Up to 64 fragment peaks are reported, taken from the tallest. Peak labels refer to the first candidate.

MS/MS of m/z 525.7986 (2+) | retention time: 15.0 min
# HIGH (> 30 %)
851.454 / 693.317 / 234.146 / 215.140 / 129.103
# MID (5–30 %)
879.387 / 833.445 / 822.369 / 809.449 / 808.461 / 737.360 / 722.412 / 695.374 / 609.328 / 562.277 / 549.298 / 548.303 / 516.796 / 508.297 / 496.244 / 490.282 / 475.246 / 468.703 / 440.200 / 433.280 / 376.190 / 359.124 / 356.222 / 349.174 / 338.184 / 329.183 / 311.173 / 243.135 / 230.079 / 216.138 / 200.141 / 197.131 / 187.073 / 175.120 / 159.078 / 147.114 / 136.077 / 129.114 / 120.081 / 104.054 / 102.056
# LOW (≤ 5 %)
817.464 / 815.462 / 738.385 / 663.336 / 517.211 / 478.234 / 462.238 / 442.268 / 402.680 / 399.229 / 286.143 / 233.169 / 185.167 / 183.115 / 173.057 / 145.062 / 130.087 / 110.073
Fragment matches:
147.11	y1 +K
234.15	y2 +S
349.17	y3 +D
496.24	y4 +F
609.33	y5 +L
722.41	y6 +I
851.45	y7 +E
490.28	y8²⁺ +K
200.14	b2 +AK
329.18	b3 +E
442.27	b4 +I
129.10	y1-H2O
130.09	y1-NH3
216.14	y2-H2O
478.23	y4-H2O
833.45	y7-H2O
183.12	b2-NH3
311.17	b3-H2O
516.80	precursor-H2O²⁺
356.22	EIL internal
376.19	LFD internal
102.06	immonium E
120.08	immonium F
Possible sequences:
1. AKEILFDSK - firm, 99%
PTMs: none | Theoretical neutral mass: 1049.5757 Da | Precursor mass error: +6.6 ppm | Share of listed intensity explained: 48% | Precursor neutral mass: 1049.583 Da | Cleavage: one end was not made by the enzyme | Order taken from the database: none

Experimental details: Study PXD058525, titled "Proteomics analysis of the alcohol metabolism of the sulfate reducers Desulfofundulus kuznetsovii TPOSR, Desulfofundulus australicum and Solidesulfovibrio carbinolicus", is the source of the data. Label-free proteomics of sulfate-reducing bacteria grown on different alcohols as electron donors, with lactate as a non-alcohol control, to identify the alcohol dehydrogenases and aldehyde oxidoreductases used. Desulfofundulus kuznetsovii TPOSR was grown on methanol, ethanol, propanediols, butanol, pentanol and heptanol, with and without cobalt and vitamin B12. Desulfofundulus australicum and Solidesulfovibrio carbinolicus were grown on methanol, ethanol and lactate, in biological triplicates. The sample: material: cells; genotype: wild type; treatment: electron donor: ethanol; dose: 20 mM; medium: sulfate basal medium with cobalt and vitamin B12; time: mid-exponential phase. The digestion used trypsin. MS instrument: Orbitrap Exploris 480 | fragmentation: HCD.